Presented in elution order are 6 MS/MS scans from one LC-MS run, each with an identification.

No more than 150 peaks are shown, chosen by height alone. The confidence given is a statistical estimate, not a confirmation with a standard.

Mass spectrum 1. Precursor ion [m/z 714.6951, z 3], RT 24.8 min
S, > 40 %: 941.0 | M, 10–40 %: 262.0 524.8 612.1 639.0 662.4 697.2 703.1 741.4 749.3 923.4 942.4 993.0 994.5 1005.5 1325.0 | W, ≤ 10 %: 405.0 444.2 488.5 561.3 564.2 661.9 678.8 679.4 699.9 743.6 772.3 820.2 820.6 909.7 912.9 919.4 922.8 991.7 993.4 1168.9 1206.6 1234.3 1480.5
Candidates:
#1 [TMTpro]-RQSSGSTTNVASTPSDSR [good]
Theoretical neutral mass: 2141.0633 Da; Intensity explained: 47%; From protein: CLIP-associating protein 1 (Clasp1, A0A087WQ31); Precursor neutral mass: 2141.063 Da; Order taken from the database: R1-N9, V10-A11, T13-D16, S17-R18
Explained peaks:
262.0 → y2
612.1 → b9 2+
661.9 → y13 2+ or b10 2+
697.2 → b11 2+
741.4 → b12 2+
749.3 → y7
919.4 → y9
941.0 → b16 2+
1206.6 → b9-NH3
1480.5 → b12

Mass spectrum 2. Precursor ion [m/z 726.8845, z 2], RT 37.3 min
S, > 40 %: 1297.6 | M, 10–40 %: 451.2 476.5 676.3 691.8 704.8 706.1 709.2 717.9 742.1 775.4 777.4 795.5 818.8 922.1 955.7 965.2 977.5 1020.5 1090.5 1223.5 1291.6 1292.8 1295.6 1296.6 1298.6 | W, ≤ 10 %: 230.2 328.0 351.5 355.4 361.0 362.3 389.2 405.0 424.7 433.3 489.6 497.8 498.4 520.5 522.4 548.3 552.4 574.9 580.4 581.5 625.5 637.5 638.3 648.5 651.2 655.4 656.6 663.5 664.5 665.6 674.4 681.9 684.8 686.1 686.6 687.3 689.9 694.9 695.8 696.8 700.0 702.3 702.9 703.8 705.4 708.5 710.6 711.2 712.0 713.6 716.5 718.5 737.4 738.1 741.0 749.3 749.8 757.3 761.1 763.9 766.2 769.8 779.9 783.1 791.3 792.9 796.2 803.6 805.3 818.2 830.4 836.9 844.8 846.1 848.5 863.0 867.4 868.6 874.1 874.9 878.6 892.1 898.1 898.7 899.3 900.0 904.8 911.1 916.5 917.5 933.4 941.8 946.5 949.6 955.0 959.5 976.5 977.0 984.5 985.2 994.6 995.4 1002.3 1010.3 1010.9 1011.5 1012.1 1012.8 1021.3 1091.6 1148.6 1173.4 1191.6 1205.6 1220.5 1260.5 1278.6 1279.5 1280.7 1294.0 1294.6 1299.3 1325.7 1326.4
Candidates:
#1 [TMTpro]-GASQEAELTSR [firm]
Theoretical neutral mass: 1451.7541 Da; Intensity explained: 16%; From protein: Multiple PDZ domain protein (Mpdz, Q8VBX6); Precursor neutral mass: 1451.754 Da; Order taken from the database: G1-A2
Explained peaks:
433.3 → b2
648.5 → b4
676.3 → y6
717.9 → precursor-H2O 2+
777.4 → b5
805.3 → y7
830.4 → b6-H2O
848.5 → b6
933.4 → y8
959.5 → b7-H2O
977.5 → b7
1020.5 → y9
1021.3 → y9 13C
1090.5 → b8
1191.6 → b9
1278.6 → b10
1279.5 → b10 13C

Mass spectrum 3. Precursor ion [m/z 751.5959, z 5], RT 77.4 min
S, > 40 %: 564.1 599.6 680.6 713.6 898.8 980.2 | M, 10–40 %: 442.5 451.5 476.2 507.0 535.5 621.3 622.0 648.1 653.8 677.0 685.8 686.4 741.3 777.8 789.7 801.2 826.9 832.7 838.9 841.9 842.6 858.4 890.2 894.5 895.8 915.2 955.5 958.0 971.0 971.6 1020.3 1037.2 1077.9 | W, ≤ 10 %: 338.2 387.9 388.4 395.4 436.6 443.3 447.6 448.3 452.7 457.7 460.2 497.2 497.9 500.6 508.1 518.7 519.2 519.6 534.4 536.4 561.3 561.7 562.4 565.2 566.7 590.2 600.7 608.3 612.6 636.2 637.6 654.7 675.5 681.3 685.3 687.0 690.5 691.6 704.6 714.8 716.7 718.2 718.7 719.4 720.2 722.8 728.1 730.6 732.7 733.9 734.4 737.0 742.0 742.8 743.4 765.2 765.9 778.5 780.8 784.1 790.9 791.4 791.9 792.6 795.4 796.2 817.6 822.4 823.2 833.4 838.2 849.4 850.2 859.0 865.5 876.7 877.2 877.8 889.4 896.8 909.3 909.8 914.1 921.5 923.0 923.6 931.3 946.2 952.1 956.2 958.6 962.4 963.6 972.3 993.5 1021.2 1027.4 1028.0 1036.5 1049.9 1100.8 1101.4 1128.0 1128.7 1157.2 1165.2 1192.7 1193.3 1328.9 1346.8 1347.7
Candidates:
#1 [TMTpro]-MEAEEVK[TMTpro]EQINEDTEEDGGEK[TMTpro]K[TMTpro] [firm]
Theoretical neutral mass: 3752.9409 Da; Intensity explained: 41%; From protein: High mobility group nucleosome-binding domain-containing protein 5 (Hmgn5, Q9JL35); Precursor neutral mass: 3752.943 Da; Order taken from the database: M1-A3, T14-E15
Explained peaks:
442.5 → y2 2+
451.5 → y1
507.0 → y3 2+
535.5 → y4 2+
564.1 → y5 2+
621.3 → y6 2+
636.2 → b3
653.8 → y12 3+
713.6 → b7 2+
777.8 → b8 2+
801.2 → y9 2+
841.9 → b9 2+
858.4 → y10 2+
894.5 → b5
898.8 → b10 2+
921.5 → y16 3+
955.5 → b11 2+
971.0 → y12-H2O 2+
980.2 → y12 2+
993.5 → b6
1020.3 → b12 2+
1077.9 → b13 2+
1192.7 → b15 2+

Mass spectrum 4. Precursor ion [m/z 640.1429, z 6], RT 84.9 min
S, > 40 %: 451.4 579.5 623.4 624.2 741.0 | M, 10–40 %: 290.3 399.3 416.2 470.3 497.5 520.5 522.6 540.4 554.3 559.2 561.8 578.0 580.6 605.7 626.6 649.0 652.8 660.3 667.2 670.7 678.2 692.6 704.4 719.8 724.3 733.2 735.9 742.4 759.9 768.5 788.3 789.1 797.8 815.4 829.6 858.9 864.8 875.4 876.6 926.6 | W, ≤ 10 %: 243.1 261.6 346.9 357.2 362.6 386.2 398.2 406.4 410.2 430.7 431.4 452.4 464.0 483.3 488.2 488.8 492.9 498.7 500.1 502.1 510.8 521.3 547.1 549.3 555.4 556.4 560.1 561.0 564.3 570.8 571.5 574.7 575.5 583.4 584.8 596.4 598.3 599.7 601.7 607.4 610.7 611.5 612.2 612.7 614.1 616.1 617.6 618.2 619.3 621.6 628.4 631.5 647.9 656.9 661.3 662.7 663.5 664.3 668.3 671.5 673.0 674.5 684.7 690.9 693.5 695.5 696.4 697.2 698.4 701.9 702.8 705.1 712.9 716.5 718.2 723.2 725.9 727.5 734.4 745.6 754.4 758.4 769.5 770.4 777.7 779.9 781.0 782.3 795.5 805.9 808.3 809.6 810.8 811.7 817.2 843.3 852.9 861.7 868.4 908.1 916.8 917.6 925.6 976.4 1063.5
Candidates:
#1 [Acetyl]-AESSAATQSPSVSSSSSGAEPSALGGGGGSPGAC[Carbamidomethyl]PALGAK[TMTpro] [good]
Theoretical neutral mass: 3834.8139 Da; Intensity explained: 31%; From protein: Reticulon-3 (Rtn3, Q9ES97); Precursor neutral mass: 3834.814 Da; Order taken from the database: A1-E2, S3-A5, P10-G28, G29-A36
Explained peaks:
243.1 → b2
290.3 → y3 2+
346.9 → y4 2+
399.3 → b4-H2O
451.4 → y1
452.4 → y1 13C
470.3 → b5-H2O
488.2 → b5
522.6 → y2
559.2 → b6
560.1 → b6 13C
579.5 → y3
580.6 → y3 13C
623.4 → y10 2+ or b13 2+
660.3 → b7
661.3 → b7 13C
692.6 → y4
693.5 → y4 13C
695.5 → y12 2+
788.3 → b8
875.4 → b9

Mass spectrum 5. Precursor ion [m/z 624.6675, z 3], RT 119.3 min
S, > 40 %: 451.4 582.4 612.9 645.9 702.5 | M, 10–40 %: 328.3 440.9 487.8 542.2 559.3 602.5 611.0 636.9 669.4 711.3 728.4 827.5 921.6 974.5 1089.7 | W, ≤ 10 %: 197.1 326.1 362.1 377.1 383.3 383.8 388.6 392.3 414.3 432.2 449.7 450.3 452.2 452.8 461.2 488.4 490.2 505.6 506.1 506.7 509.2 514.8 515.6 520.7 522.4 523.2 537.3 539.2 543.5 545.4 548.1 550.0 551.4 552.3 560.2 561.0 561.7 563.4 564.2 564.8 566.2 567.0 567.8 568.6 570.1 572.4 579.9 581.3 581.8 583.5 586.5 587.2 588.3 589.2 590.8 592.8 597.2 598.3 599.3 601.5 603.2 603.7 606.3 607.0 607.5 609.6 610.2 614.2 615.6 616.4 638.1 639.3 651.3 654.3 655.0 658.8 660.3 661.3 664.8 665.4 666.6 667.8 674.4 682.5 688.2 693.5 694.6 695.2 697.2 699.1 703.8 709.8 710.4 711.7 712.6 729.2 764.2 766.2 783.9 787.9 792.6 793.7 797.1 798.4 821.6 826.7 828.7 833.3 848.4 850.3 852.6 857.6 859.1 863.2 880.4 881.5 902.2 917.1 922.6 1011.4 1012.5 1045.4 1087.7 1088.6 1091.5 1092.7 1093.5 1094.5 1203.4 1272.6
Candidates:
#1 [TMTpro]-FFEVFDNSMK[TMTpro] [firm]
Theoretical neutral mass: 1870.9785 Da; Intensity explained: 44%; From protein: Transformation/transcription domain-associated protein (Trrap, Q80YV3); Precursor neutral mass: 1870.981 Da; Order taken from the database: F1-F2
Explained peaks:
414.3 → b4 2+
440.9 → y5-H2O 2+
451.4 → y1
487.8 → b5 2+
582.4 → y2
583.5 → y2 13C
599.3 → b2
602.5 → b7 2+
636.9 → b8-H2O 2+
645.9 → b8 2+
669.4 → y3
702.5 → b9-H2O 2+
711.7 → b9 2+
728.4 → b3
729.2 → b3 13C
827.5 → b4
828.7 → b4 13C
974.5 → b5
1045.4 → y6
1089.7 → b6

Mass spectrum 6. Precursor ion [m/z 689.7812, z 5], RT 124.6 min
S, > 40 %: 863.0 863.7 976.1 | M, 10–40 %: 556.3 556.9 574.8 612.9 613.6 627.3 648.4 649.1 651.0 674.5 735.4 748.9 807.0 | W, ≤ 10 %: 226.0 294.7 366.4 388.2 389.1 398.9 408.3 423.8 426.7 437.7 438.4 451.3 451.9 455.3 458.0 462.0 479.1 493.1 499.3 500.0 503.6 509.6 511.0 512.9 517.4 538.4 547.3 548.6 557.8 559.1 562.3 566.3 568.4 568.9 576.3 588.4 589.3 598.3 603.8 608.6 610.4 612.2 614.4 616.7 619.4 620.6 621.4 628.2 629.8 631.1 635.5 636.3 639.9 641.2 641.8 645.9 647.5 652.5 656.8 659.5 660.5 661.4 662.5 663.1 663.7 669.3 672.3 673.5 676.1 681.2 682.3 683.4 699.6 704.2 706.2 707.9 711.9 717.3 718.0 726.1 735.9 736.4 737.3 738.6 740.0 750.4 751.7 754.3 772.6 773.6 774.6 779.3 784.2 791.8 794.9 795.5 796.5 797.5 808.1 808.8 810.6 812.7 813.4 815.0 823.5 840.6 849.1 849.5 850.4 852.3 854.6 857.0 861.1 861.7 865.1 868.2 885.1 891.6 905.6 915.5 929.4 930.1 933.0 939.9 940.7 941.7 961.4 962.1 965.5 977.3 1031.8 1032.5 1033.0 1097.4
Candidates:
#1 [TMTpro]-VADALASAAGHLDDLPGALSALSDLHAHK[TMTpro] [firm]
Theoretical neutral mass: 3443.8658 Da; Intensity explained: 27%; From protein: Hemoglobin subunit alpha (Hba, P01942); Precursor neutral mass: 3443.870 Da; Order taken from the database: V1-A4, L5-L15, P16-S20, D24-L25
Explained peaks:
451.3 → y1
512.9 → y6 2+
556.3 → y7 2+
574.8 → y14 3+
588.4 → y2
589.3 → y2 13C
612.9 → y8 2+
648.4 → y9 2+
659.5 → y3
660.5 → y3 13C
661.4 → b4
662.5 → b4 13C
796.5 → y4
797.5 → y4 13C
861.1 → y14 2+
863.0 → b15 2+

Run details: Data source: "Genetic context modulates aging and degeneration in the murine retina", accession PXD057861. Sampled organism(s): Mus musculus. Half retinas extracted in methanol:acetonitrile:water, protein pellets resolubilized, reduced, alkylated, trypsin digested, C18 cleaned, TMTpro 16-plex labelled with pooled carrier; nanoLC 180 min on Orbitrap Eclipse with FAIMS, SPS MS3 real-time search, positive mode. Sample conditions: material: retina; mixed conditions: nine mouse strains at 4, 12 and 18 months, both sexes, plus pooled carrier channel. Enzymatic digestion was performed using trypsin. The mass spectrometer used was Orbitrap Eclipse, with CID as the fragmentation method. Fragment m/z values are accurate only to about 0.5.